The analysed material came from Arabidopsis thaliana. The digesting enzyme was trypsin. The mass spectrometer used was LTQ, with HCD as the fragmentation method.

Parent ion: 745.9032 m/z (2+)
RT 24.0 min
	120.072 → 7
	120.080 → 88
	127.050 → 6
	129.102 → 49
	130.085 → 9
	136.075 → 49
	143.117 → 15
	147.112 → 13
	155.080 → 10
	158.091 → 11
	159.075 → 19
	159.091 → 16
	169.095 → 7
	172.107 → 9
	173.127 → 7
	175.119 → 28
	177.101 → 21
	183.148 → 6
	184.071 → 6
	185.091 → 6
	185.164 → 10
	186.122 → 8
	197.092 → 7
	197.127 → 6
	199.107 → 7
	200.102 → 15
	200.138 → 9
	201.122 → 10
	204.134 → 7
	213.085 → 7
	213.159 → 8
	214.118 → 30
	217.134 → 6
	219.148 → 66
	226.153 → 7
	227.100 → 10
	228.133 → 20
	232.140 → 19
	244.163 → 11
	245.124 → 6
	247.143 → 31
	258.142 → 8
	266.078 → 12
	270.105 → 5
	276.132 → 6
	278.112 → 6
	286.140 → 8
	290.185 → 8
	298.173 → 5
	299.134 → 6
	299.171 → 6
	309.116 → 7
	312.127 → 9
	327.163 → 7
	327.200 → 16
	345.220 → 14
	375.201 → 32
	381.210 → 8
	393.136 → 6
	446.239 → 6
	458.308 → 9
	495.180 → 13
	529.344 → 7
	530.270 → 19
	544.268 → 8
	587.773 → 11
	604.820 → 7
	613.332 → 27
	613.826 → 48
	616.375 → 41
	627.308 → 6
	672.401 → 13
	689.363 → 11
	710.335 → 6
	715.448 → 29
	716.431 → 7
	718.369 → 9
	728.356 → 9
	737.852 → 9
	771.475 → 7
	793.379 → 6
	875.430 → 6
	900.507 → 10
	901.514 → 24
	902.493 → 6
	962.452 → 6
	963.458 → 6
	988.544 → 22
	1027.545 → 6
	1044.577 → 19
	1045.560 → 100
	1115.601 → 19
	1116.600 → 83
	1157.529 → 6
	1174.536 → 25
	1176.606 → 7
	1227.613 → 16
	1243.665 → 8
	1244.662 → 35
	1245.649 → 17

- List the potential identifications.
  - FVQAGSE[Carbamidomethyl]VSALLGR | 0.90

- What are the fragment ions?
  1045.560 → y10
120.080 → imm. F
1116.600 → y11
219.148 → a2
613.826 → y12-H2O(2+)
616.375 → y6
1244.662 → y12
375.201 → b3
247.143 → b2
715.448 → y7
175.119 → y1
901.514 → y8
988.544 → y9
228.133 → internal VQ
232.140 → y2
159.075 → internal SA
1227.613 → y12-NH3
200.102 → internal QA
345.220 → y3
158.091 → y1-NH3
200.138 → internal VQ-CO
458.308 → y4
172.107 → internal QA-CO
258.142 → internal VSA
286.140 → internal E[Carbamidomethyl]V
529.344 → y5
875.430 → b8
1027.545 → y10-H2O
963.458 → b9 M+1
299.171 → internal VQA
962.452 → b9
446.239 → b4

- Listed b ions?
  b2, b3, b4, b8 and b9.

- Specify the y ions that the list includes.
  y1, y2, y3, y4, y5, y6, y7, y8, y9, y10, y11 and y12.